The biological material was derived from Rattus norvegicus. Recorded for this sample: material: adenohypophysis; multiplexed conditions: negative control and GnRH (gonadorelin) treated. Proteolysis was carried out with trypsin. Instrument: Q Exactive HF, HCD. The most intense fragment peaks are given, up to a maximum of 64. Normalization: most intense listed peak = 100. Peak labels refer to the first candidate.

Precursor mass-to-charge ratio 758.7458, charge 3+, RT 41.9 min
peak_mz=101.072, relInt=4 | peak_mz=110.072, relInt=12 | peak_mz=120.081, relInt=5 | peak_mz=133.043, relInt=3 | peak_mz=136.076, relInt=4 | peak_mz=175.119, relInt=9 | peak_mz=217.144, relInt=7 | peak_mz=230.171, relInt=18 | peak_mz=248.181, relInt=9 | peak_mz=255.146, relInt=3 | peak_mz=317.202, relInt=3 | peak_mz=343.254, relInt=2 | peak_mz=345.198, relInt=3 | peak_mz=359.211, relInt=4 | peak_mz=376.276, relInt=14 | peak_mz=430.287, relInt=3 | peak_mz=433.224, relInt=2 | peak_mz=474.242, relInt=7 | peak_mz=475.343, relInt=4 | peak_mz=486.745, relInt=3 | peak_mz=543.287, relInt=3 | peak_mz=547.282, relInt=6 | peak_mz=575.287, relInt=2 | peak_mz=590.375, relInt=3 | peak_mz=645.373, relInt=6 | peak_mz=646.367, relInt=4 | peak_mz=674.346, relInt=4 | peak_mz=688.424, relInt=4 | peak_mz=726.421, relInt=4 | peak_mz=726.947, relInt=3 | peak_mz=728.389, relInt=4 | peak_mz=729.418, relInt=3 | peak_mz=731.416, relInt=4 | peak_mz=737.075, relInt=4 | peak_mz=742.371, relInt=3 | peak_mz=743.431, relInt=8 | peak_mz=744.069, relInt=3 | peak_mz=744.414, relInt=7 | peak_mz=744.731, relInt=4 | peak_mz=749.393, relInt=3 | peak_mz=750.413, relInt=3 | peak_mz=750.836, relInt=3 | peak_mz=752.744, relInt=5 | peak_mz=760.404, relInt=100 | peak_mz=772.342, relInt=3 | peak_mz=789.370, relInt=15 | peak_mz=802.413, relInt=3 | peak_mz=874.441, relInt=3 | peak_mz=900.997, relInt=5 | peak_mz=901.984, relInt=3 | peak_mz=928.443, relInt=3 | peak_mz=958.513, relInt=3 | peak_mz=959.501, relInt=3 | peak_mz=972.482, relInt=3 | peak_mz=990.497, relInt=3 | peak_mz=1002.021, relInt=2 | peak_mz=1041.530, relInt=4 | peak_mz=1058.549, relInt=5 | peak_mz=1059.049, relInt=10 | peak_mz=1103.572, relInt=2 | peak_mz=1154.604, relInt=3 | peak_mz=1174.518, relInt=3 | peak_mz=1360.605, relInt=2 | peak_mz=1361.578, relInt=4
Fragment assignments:
175.119,y1
789.370,y6
1058.549,y8
900.997,y15^2+
958.513,y16^2+
359.211,b1
474.242,b2
575.287,b3
674.346,b4
802.413,b5
990.497,b7
1103.572,b8
743.431,b11^2+
1002.021,b15^2+
255.146,y2-NH3
772.342,y6-NH3
928.443,y7-NH3
1041.530,y8-NH3
1154.604,y9-NH3
728.389,y12-NH3^2+
972.482,b7-H2O
547.282,a3
752.744,parent-H2O^3+
101.072,Imm-Q
133.043,Imm-C(cam)
136.076,Imm-Y
230.171,whole tag
Call: (+229.16)-EDTVQSTILLRPPYC(+57.02)PR
Estimated confidence: secure, 99%
Mods: a TMT 6/10/11-plex tag on the N-terminus and carbamidomethylation on C15; Formula: C97[13C]4H165N26[15N]O30S; Calculated monoisotopic mass: 2273.2041 Da; Mass error: +5.0 ppm; Share of listed intensity explained: 34%